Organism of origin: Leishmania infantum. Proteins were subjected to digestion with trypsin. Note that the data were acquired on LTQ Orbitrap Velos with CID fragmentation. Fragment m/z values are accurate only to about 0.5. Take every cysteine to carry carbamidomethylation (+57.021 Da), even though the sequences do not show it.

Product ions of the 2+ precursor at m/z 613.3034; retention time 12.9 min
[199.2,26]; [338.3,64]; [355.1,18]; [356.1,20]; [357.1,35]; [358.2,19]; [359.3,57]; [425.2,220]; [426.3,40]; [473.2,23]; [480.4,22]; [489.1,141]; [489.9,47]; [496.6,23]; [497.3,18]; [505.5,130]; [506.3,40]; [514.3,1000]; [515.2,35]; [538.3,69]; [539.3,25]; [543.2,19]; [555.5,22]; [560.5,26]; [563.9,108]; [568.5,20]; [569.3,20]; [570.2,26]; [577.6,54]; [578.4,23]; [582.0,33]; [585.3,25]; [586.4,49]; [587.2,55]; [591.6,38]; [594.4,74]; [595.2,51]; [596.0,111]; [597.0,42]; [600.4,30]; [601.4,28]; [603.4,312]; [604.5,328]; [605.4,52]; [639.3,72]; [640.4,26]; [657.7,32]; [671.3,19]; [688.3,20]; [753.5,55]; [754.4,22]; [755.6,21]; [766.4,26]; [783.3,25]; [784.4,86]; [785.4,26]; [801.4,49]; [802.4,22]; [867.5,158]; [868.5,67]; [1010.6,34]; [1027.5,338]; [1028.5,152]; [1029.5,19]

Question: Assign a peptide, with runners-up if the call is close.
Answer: VVCNNTLSYR (0.99)

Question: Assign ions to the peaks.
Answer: y2 at 338.3; y3 at 425.2; y4 at 538.3; y5 at 639.3; y6 at 753.5; y7 at 867.5; y8 at 1027.5; y8 2+ at 514.3; y9 2+ at 563.9; b2 at 199.2; b3 at 359.3; b4 at 473.2; b5 at 587.2; b6 at 688.3; b7 at 801.4; y8-H2O 2+ at 505.5; b5-NH3 at 570.2; b6-NH3 at 671.3; b7-H2O at 783.3; b7-NH3 at 784.4; precursor-H2O 2+ at 604.5; y3 isotope at 426.3; y4 isotope at 539.3; y5 isotope at 640.4; y6 isotope at 754.4; b7-NH3 isotope at 785.4; b7 isotope at 802.4; y7 isotope at 868.5; y8 isotope at 1028.5

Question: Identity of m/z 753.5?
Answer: The signal at m/z 753.5 corresponds to y6, namely the last 6 residues (NTLSYR), charge 1+.

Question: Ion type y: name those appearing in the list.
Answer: y2, y3, y4, y5, y6, y7, y8 and y9.